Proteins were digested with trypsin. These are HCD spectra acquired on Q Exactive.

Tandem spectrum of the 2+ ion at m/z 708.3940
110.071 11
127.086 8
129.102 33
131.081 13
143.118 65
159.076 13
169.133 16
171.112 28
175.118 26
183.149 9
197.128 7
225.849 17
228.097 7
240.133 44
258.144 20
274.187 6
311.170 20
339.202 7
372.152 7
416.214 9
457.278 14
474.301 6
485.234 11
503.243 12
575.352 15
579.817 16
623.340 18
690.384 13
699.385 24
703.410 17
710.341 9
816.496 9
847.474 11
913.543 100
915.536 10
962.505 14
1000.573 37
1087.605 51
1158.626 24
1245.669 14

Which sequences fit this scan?
GISASSPLQTSLVR
Posterior probability: 0.99

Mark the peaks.
int(SA-CO) 131.081
a2 143.118
int(SA) 159.076
b2 171.112
y1 175.118
b3-H2O 240.133
b3 258.144
y2 274.187
b4-H2O 311.170
int(PLQ) 339.202
b5 416.214
y8++ 457.278
y4 474.301
b6-H2O 485.234
b6 503.243
y5 575.352
y12++ 623.340
precursor-H2O++ 699.385
y6 703.410
y7 816.496
y8 913.543
y9 1000.573
y10 1087.605
y12 1245.669

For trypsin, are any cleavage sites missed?
None.